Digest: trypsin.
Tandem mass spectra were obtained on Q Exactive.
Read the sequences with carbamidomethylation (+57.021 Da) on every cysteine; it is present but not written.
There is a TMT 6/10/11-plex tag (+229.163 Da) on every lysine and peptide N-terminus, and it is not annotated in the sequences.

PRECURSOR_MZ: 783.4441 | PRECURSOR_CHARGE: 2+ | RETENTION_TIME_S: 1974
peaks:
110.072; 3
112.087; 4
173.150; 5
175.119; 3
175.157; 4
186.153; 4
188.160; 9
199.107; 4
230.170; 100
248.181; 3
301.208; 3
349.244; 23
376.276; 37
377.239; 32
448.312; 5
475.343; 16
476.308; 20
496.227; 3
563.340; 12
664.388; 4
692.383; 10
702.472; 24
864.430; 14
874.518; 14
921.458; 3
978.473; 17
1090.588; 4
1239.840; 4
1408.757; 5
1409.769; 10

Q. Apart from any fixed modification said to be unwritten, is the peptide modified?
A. No modifications to list.

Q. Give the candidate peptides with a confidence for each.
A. FVSEGDGGIVK
Assignment confidence: 0.99
Lower-ranked matches: none in contention

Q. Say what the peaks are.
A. 230.170 = tag ion | 376.276 = y(1) | 377.239 = b(1) | 702.472 = y(5) | 349.244 = a(1) | 476.308 = b(2) | 978.473 = b(8) | 475.343 = y(2) | 864.430 = b(6) | 874.518 = y(7) | 563.340 = b(3) | 692.383 = b(4) | 448.312 = a(2) | 664.388 = a(4) | 1090.588 = y(9) | 921.458 = b(7)

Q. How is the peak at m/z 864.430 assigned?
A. m/z 864.430 = b(6); the first 6 residues (FVSEGD), charge 1+.

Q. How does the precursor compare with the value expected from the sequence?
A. The calculated m/z equals 783.4506; accordingly, the error equals -8.3 ppm.